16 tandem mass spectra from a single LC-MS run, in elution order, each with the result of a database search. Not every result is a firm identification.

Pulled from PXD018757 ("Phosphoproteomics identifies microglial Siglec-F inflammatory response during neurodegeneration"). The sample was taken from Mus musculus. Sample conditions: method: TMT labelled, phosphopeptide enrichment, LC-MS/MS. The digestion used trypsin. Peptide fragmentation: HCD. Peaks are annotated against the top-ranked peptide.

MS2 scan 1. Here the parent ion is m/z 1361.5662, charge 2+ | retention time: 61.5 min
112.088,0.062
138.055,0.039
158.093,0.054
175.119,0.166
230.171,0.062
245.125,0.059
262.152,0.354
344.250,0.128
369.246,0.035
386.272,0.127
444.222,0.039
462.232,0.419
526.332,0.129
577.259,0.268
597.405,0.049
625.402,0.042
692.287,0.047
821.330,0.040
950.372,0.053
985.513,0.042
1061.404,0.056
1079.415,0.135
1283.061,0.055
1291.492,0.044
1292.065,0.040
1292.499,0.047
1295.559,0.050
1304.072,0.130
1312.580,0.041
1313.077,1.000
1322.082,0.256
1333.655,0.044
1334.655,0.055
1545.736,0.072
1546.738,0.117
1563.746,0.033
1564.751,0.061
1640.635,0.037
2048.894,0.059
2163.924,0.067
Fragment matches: 175.119 y1, 262.152 y2, 462.232 y4, 577.259 y5, 692.287 y6, 821.330 y7, 950.372 y8, 1079.415 y9, 1291.492 y11, 386.272 b1, 158.093 y1-NH3, 245.125 y2-NH3, 444.222 y4-H2O, 1061.404 y9-H2O, 526.332 b3-H3PO4, 625.402 b4-H3PO4, 985.513 b7-H3PO4, 1333.655 b10-H3PO4, 1545.736 b12-H3PO4, 1312.580 precursor-H3PO4++, 112.088 Imm-R-NH3, 230.171 intact tag, 1292.499 y11 iso1, 1334.655 b10-H3PO4 iso1, 1546.738 b12-H3PO4 iso1
Peptide: (tmt)-RAS(ph)VC(cam)AEAYNPDEEEDDAESR
ID confidence: 0.99
Modified residues: a TMT 6/10/11-plex tag on the N-terminus, phosphorylation on S3 and carbamidomethylation on C5 | Error: +4.2 ppm | Residues whose order the peaks leave open: A2-N10, P11-D12, A18-E19

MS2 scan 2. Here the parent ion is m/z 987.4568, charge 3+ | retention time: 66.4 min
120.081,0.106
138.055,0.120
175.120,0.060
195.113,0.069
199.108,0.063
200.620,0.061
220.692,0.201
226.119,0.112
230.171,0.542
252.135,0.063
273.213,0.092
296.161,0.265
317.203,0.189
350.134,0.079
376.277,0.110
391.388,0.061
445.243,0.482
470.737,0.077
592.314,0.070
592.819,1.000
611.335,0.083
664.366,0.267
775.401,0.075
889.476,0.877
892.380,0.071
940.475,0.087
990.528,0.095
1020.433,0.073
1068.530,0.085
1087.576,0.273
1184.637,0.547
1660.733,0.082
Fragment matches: 376.277 y1, 664.366 y3, 889.476 y5, 445.243 y5++, 990.528 y6, 1087.576 y7, 1184.637 y8, 592.819 y8++, 317.203 b1, 775.401 y4-NH3, 611.335 b4-H3PO4, 892.380 b6-H2O, 940.475 b7-H3PO4, 1020.433 b7-H2O, 1068.530 b8-H3PO4, 195.113 int. PP, 199.108 int. PT, 226.119 int. PQ, 296.161 int. PPT, 350.134 int. SFD, 120.081 Imm-F, 230.171 intact tag
Peptide: (tmt)-SPS(ph)QNSQQSFDSSSPPTPQC(cam)QK(tmt)
ID confidence: 0.70
Close rivals: (tmt)-SPSQNS(ph)QQSFDSSSPPTPQC(cam)QK(tmt), 0.10; (tmt)-S(ph)PSQNSQQSFDSSSPPTPQC(cam)QK(tmt), 0.10
Positional isomers that this scan does not fully resolve.

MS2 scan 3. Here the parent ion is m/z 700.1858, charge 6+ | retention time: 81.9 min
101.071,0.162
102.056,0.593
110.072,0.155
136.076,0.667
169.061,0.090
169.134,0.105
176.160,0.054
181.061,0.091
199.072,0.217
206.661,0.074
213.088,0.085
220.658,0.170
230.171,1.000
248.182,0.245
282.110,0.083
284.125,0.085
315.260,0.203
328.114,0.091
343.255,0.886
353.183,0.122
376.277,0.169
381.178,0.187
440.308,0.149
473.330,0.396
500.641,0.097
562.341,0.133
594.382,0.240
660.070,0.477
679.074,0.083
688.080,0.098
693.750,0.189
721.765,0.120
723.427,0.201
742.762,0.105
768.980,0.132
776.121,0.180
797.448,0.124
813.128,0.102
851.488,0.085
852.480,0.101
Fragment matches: 376.277 y1, 473.330 y2, 768.980 y10++, 660.070 y14+++, 343.255 b1, 440.308 b2, 594.382 b4, 723.427 b5, 851.488 b6, 315.260 a1, 284.125 int. PGE, 381.178 int. PPGE, 101.071 Imm-Q, 102.056 Imm-E, 136.076 Imm-Y, 230.171 intact tag
Peptide: (tmt)-LPPGEQGESEEDTEYM(ox)T(ph)PTSRPVGVQK(tmt)PEPK(tmt)
ID confidence: 0.30
Close rivals: (tmt)-LPPGEQGES(ph)EEDTEYM(ox)TPTSRPVGVQK(tmt)PEPK(tmt), 0.20; (tmt)-LPPGEQGESEEDTEY(ph)M(ox)TPTSRPVGVQK(tmt)PEPK(tmt), 0.10; (tmt)-LPPGEQGESEEDT(ph)EYM(ox)TPTSRPVGVQK(tmt)PEPK(tmt), 0.10
Positional isomers that this scan does not fully resolve.

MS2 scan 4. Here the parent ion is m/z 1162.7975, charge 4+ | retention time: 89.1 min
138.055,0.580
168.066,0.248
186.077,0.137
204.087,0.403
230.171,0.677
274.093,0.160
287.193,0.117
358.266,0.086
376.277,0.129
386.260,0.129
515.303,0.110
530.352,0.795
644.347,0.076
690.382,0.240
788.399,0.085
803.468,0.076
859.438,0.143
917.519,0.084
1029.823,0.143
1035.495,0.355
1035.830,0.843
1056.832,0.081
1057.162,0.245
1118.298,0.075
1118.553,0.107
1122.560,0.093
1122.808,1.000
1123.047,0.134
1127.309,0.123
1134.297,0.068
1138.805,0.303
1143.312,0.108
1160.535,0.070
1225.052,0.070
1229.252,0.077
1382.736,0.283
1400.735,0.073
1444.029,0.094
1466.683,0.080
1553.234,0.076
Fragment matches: 376.277 y1, 530.352 y3, 690.382 y4, 803.468 y5, 287.193 b1, 386.260 b2, 515.303 b3, 644.347 b4, 788.399 b6, 859.438 b7, 1056.832 b26+++, 1382.736 y11-H3PO4, 358.266 a2, 230.171 intact tag, 1057.162 b26+++ iso1
Peptide: (tmt)-GVEEGSAPAGC(cam)GFRPASSENEEM(ox)K(tmt)TDPGS(ph)IENLC(cam)PGK(tmt)
ID confidence: 0.45
Close rivals: (tmt)-GVEEGSAPAGC(cam)GFRPASS(ph)ENEEM(ox)K(tmt)TDPGSIENLC(cam)PGK(tmt), 0.15; (tmt)-GVEEGSAPAGC(cam)GFRPAS(ph)SENEEM(ox)K(tmt)TDPGSIENLC(cam)PGK(tmt), 0.15; (tmt)-GVEEGSAPAGC(cam)GFRPASSENEEM(ox)K(tmt)T(ph)DPGSIENLC(cam)PGK(tmt), 0.15
Positional isomers that this scan does not fully resolve.

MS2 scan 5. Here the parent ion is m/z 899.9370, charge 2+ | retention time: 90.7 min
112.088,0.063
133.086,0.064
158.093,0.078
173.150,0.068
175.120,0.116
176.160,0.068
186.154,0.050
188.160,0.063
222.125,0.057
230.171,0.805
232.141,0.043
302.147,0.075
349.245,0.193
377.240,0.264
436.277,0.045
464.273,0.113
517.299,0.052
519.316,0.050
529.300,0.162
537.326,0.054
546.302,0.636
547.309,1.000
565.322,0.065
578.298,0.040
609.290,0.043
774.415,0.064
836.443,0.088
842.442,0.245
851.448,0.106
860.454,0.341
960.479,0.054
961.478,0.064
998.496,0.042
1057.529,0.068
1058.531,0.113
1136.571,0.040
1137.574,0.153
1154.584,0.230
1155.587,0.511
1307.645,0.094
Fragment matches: 175.120 y1, 232.141 y2, 546.302 y6, 774.415 y8, 960.479 y10, 1057.529 y11, 1154.584 y12, 377.240 b1, 464.273 b2, 158.093 y1-NH3, 302.147 y3-NH3, 1136.571 y12-H2O, 547.309 b3-H3PO4, 1155.587 b9-H3PO4, 349.245 a1, 436.277 a2, 609.290 int. PPGELD, 112.088 Imm-R-NH3, 230.171 intact tag, 961.478 y10 iso1
Peptide: (tmt)-FST(ph)PPGELDGGISGR
ID confidence: 0.99
Modified residues: a TMT 6/10/11-plex tag on the N-terminus and phosphorylation on T3 | Error: +5.2 ppm | Residues whose order the peaks leave open: G6-E7, L8-D9, G10-S13

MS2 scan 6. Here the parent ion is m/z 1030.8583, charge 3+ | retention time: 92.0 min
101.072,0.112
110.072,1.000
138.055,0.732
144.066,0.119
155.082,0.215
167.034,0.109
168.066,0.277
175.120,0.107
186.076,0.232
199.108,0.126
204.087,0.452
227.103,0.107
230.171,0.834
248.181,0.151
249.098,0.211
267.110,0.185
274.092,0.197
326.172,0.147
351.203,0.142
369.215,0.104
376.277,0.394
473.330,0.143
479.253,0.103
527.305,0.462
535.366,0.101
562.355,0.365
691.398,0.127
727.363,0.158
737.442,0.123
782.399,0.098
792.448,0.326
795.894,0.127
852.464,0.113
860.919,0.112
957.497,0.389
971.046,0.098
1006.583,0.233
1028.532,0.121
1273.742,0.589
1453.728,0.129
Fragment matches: 376.277 y1, 562.355 y2, 691.398 y3, 792.448 y4, 1006.583 y6, 1273.742 y9, 957.497 b7-H3PO4, 479.253 b7-H3PO4++, 1028.532 b8-H3PO4, 1453.728 b12-H3PO4, 727.363 b12-H3PO4++, 795.894 b13-H3PO4++, 155.082 int. PG, 199.108 int. PE-CO, 227.103 int. PE, 249.098 int. HE-H2O, 267.110 int. HE, 369.215 int. PGIT, 101.072 Imm-Q, 110.072 Imm-H, 230.171 intact tag
Peptide: (tmt)-RQSS(ph)TADAPEAQHEPGITITEWK(tmt)
ID confidence: 0.35
Close rivals: (tmt)-RQS(ph)STADAPEAQHEPGITITEWK(tmt), 0.30; (tmt)-RQSST(ph)ADAPEAQHEPGITITEWK(tmt), 0.25
Positional isomers that this scan does not fully resolve.

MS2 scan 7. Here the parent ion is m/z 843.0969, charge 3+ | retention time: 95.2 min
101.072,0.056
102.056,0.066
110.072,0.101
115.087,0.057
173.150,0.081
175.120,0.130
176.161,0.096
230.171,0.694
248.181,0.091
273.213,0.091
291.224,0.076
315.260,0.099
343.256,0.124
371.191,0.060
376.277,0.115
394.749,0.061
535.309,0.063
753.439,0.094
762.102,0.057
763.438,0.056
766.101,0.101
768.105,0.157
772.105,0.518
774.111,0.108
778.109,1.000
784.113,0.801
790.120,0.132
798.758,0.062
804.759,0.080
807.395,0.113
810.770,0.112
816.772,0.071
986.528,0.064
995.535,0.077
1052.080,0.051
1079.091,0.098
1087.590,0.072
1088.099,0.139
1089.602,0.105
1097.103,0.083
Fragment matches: no assignments
Peptide: unknown

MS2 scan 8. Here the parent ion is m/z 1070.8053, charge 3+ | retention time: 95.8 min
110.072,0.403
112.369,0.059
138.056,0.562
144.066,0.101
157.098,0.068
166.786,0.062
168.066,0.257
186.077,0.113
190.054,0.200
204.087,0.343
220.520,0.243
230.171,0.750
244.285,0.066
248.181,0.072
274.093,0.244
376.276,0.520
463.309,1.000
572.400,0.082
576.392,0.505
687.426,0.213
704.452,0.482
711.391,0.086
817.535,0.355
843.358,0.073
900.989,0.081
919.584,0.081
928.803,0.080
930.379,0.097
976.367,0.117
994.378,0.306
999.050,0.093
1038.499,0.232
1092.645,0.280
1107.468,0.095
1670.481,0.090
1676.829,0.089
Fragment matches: 376.276 y1, 463.309 y2, 576.392 y3, 704.452 y4, 817.535 y5, 1092.645 y8, 190.054 b1, 994.378 b8, 687.426 y4-NH3, 930.379 b8-CH4SO, 976.367 b8-H2O, 230.171 intact tag
Peptide: (ac)-M(ox)EDSRETSPS(ph)SNNSSEELSSTLQLSK(tmt)
ID confidence: 0.25
Close rivals: (ac)-M(ox)EDSRETSPSS(ph)NNSSEELSSTLQLSK(tmt), 0.20; (ac)-M(ox)EDSRETSPSSNNS(ph)SEELSSTLQLSK(tmt), 0.20; (ac)-M(ox)EDSRETSPSSNNSS(ph)EELSSTLQLSK(tmt), 0.20
Positional isomers that this scan does not fully resolve.

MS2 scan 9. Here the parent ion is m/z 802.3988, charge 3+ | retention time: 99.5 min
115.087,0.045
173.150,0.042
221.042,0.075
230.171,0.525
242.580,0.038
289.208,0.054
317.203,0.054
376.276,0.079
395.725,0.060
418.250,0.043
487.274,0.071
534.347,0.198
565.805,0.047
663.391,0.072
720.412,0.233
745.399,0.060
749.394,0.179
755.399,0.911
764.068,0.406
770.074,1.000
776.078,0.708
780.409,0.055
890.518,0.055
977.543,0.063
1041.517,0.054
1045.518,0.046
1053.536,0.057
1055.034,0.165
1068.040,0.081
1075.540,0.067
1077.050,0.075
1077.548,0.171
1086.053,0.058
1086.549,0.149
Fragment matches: 376.276 y1, 534.347 y3, 663.391 y4, 720.412 y5, 890.518 y7, 977.543 y8, 317.203 b1, 418.250 b2, 487.274 b3-H3PO4, 395.725 b5-H3PO4++, 289.208 a1, 230.171 intact tag
Peptide: (tmt)-STS(ph)FRQGPEESGLGEGTK(tmt)
ID confidence: 0.90
Modified residues: a TMT 6/10/11-plex tag on the N-terminus, phosphorylation on S3 and a TMT 6/10/11-plex tag on K18 | Error: +2.8 ppm | Residues whose order the peaks leave open: S3-E10, G12-L13, G16-T17

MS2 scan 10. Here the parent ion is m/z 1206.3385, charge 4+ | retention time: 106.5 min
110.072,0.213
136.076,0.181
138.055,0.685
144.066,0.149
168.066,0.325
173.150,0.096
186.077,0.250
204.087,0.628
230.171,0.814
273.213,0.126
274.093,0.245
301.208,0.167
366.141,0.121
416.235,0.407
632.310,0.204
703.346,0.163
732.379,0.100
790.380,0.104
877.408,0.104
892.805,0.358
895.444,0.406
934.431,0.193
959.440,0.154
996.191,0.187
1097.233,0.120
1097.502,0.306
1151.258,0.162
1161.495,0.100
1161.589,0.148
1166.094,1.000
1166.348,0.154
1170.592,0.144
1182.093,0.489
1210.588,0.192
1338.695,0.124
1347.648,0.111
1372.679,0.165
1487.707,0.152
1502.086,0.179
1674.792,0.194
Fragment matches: 959.440 y9, 1161.495 y11, 301.208 b1, 416.235 b2, 632.310 b4, 703.346 b5, 790.380 b6, 877.408 b7, 934.431 b8, 1372.679 b12, 1487.707 b13, 1338.695 b20++, 892.805 b20+++, 732.379 y8-CH4SO, 895.444 y9-CH4SO, 1097.502 y11-CH4SO, 1210.588 y12-CH4SO, 1347.648 y13-CH4SO, 1674.792 y16-CH4SO, 273.213 a1, 110.072 Imm-H, 136.076 Imm-Y, 230.171 intact tag
Peptide: (tmt)-ADSEASSGPLLDDK(tmt)ASSK(tmt)NDLQS(ph)PTEHISDYGFGGVM(ox)GR
ID confidence: 0.65
Close rivals: (tmt)-ADSEASSGPLLDDK(tmt)ASSK(tmt)NDLQSPT(ph)EHISDYGFGGVM(ox)GR, 0.15
Positional isomers that this scan does not fully resolve.

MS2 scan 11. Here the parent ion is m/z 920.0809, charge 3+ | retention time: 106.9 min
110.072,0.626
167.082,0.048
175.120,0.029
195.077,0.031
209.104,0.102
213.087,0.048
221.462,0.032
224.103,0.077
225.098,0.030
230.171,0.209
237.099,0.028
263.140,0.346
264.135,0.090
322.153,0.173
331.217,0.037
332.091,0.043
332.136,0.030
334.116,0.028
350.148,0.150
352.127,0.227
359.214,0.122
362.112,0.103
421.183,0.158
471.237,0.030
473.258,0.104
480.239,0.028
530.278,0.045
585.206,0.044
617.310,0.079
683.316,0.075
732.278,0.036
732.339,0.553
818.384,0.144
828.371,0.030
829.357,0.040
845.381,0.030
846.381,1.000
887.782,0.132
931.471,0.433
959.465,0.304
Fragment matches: 263.140 y2, 471.237 y4, 683.316 y6, 359.214 b1, 473.258 b2, 530.278 b3, 617.310 b4, 732.339 b5, 846.381 b6, 959.465 b7, 828.371 b6-H2O, 829.357 b6-NH3, 331.217 a1, 818.384 a6, 931.471 a7, 209.104 int. HA, 213.087 int. PD, 350.148 int. PDH, 362.112 int. PPS(ph), 421.183 int. PDHA, 110.072 Imm-H, 230.171 intact tag
Peptide: (tmt)-ENGSDNLPPS(ph)PGSGDQTLPDHAPF
ID confidence: 0.45
Close rivals: (tmt)-ENGSDNLPPSPGSGDQT(ph)LPDHAPF, 0.25; (tmt)-ENGSDNLPPSPGS(ph)GDQTLPDHAPF, 0.15
Positional isomers that this scan does not fully resolve.

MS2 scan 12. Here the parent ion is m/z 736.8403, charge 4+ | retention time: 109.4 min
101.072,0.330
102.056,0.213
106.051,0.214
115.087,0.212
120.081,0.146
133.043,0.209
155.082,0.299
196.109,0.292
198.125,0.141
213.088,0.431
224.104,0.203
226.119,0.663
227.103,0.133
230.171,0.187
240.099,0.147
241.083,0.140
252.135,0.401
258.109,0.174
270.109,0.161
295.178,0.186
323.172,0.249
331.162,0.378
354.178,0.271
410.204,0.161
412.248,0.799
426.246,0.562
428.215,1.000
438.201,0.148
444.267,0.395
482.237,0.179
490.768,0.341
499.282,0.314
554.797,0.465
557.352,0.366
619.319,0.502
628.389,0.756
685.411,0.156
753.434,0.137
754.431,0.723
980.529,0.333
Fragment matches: 106.051 y1, 331.162 y4, 428.215 y5, 444.267 b2, 557.352 b3, 628.389 b4, 685.411 b5, 410.204 y5-H2O, 754.431 b6-H3PO4, 980.529 b8-H3PO4, 226.119 int. PGA, 252.135 int. PPG, 323.172 int. PPGA, 354.178 int. PQQ, 438.201 int. PDPQ, 482.237 int. PQQQ, 101.072 Imm-Q, 102.056 Imm-E, 133.043 Imm-C(cam), 230.171 intact tag
Peptide: (tmt)-VDLAGS(ph)PEQEASGLPDPQQQC(cam)PPGAS
ID confidence: 0.90
Modified residues: a TMT 6/10/11-plex tag on the N-terminus, phosphorylation on S6 and carbamidomethylation on C21 | Error: +5.4 ppm | Residues whose order the peaks leave open: V1-D2, S6-C21, P23-A25

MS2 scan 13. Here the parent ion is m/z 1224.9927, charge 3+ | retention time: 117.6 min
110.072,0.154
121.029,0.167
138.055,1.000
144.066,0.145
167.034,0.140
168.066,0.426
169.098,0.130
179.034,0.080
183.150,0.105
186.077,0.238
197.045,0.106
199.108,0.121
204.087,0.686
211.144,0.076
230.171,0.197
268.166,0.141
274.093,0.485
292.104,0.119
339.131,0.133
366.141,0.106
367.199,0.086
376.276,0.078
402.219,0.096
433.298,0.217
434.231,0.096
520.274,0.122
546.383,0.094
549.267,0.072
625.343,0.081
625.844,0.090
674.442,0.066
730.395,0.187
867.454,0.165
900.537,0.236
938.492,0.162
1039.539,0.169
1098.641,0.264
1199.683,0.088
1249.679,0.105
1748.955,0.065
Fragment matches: 376.276 y1, 433.298 y2, 546.383 y3, 674.442 y4, 900.537 y6, 1098.641 y8, 1199.683 y9, 402.219 b2, 730.395 b5, 867.454 b6, 434.231 b6++, 938.492 b7, 1039.539 b8, 520.274 b8++, 1249.679 b10, 625.343 b10++, 268.166 int. PAV, 367.199 int. PTPA, 110.072 Imm-H, 230.171 intact tag, 625.844 b10++ iso1
Peptide: (tmt)-GDLSQHATPLPTPAVLPGDS(ph)PITPTPEQIGK(tmt)
ID confidence: 0.55
Close rivals: (tmt)-GDLSQHATPLPT(ph)PAVLPGDSPITPTPEQIGK(tmt), 0.30
Positional isomers that this scan does not fully resolve.

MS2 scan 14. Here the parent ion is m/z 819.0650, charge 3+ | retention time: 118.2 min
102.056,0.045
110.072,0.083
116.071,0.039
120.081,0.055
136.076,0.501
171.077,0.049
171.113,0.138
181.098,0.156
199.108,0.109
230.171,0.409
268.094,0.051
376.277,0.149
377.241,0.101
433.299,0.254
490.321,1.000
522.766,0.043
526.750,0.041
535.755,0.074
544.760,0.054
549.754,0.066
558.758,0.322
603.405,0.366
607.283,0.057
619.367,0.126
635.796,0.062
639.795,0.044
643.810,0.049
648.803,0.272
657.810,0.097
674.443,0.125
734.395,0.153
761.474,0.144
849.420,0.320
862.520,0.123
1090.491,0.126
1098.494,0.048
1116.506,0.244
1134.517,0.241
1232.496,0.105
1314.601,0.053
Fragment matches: 376.277 y1, 433.299 y2, 603.405 y4, 674.443 y5, 761.474 y6, 862.520 y7, 377.241 b1, 490.321 b2, 619.367 b3, 734.395 b4, 849.420 b5, 1232.496 b8, 1134.517 b8-H3PO4, 171.113 int. LG, 181.098 int. PT-H2O, 199.108 int. PT, 102.056 Imm-E, 120.081 Imm-F, 136.076 Imm-Y, 230.171 intact tag
Peptide: (tmt)-FLEDDTS(ph)DPTYTSALGGK(tmt)
ID confidence: 0.50
Close rivals: (tmt)-FLEDDT(ph)SDPTYTSALGGK(tmt), 0.45
Positional isomers that this scan does not fully resolve.

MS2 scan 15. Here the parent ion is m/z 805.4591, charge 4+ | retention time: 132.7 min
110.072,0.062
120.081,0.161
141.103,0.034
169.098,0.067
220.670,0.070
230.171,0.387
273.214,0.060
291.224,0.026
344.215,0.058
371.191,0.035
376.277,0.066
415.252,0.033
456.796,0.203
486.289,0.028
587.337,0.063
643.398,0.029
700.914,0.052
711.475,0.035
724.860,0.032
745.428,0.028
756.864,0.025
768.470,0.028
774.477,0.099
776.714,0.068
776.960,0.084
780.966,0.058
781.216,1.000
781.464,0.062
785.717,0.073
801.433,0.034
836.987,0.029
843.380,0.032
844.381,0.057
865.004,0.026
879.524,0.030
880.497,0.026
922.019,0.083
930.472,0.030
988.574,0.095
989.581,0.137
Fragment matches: 376.277 y1, 456.796 y6++, 344.215 b1, 415.252 b2, 486.289 b3, 587.337 b4, 801.433 b6, 930.472 b7, 700.914 b9++, 865.004 b13++, 922.019 b14++, 711.475 y4-NH3, 780.966 precursor-H3PO4++++, 230.171 intact tag
Peptide: (tmt)-NAATVDELK(tmt)ASIGNIALS(ph)PSPVRK(tmt)
ID confidence: 0.85
Modified residues: a TMT 6/10/11-plex tag on the N-terminus, a TMT 6/10/11-plex tag on K9, phosphorylation on S18 and a TMT 6/10/11-plex tag on K24 | Error: +0.9 ppm | Residues whose order the peaks leave open: V5-D6, L8-K9, A10-G13, I15-S18, P19-R23

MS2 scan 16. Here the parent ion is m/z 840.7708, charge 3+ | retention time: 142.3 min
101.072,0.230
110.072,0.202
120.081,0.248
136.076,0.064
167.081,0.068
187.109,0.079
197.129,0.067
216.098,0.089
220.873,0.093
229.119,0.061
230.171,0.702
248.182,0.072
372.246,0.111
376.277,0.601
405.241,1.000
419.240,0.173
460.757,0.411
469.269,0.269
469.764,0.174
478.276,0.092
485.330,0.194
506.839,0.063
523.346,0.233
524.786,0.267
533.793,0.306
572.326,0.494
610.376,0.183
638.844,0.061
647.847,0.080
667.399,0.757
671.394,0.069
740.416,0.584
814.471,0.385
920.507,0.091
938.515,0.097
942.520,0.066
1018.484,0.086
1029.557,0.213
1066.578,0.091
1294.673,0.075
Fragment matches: 376.277 y1, 523.346 y2, 610.376 y3, 667.399 y4, 814.471 y5, 942.520 y6, 1029.557 y7, 572.326 b4, 671.394 b5, 740.416 b6-H3PO4, 938.515 b8-H3PO4, 1018.484 b8-H2O, 1066.578 b9-H3PO4, 1294.673 b11-H3PO4, 187.109 int. VS, 216.098 int. SQ, 229.119 int. ID, 101.072 Imm-Q, 120.081 Imm-F, 230.171 intact tag
Peptide: (tmt)-LGGDVS(ph)PTQIDVSQFGSFK(tmt)
ID confidence: 0.99
Modified residues: a TMT 6/10/11-plex tag on the N-terminus, phosphorylation on S6 and a TMT 6/10/11-plex tag on K19 | Error: +7.6 ppm | Residues whose order the peaks leave open: L1-D4, S6-V12